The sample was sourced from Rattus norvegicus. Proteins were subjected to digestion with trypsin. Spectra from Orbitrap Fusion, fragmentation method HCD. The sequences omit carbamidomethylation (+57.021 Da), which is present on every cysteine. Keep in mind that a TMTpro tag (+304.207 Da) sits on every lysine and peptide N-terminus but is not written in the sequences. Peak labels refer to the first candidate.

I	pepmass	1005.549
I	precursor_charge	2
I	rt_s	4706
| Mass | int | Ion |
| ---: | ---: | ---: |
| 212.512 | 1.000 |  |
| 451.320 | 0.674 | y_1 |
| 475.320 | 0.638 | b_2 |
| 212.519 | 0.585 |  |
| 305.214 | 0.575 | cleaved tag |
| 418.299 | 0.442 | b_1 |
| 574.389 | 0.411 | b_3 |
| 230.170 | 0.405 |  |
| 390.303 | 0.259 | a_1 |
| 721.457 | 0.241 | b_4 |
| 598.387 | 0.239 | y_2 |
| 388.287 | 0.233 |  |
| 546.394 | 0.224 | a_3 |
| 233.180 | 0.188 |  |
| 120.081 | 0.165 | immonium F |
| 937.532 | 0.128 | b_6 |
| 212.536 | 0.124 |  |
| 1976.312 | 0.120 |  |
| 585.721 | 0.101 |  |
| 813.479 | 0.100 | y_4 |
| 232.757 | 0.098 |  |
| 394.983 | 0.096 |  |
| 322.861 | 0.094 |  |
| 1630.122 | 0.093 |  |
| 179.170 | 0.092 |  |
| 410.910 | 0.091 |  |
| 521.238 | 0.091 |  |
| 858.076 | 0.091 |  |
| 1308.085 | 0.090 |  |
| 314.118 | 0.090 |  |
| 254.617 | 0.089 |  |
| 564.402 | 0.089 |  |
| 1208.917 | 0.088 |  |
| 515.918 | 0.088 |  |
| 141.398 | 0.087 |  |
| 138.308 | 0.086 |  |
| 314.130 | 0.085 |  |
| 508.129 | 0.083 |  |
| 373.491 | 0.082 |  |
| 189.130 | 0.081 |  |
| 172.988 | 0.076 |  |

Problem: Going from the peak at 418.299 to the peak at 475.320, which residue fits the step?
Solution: Taking the difference yields 57.021, in agreement with glycine (G), residue mass 57.021.

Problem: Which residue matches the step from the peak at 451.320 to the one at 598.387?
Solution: The gap comes to 147.067. The residue that fits is phenylalanine (F), residue mass 147.068.

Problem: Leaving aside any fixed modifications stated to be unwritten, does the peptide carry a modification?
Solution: The answer is no.

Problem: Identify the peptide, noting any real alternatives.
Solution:
  LGVFSEMETNFK, confident, 99%

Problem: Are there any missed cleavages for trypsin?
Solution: No site was missed.

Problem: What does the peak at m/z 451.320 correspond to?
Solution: The ion y_1 accounts for m/z 451.320: the last residue (K), charge 1+.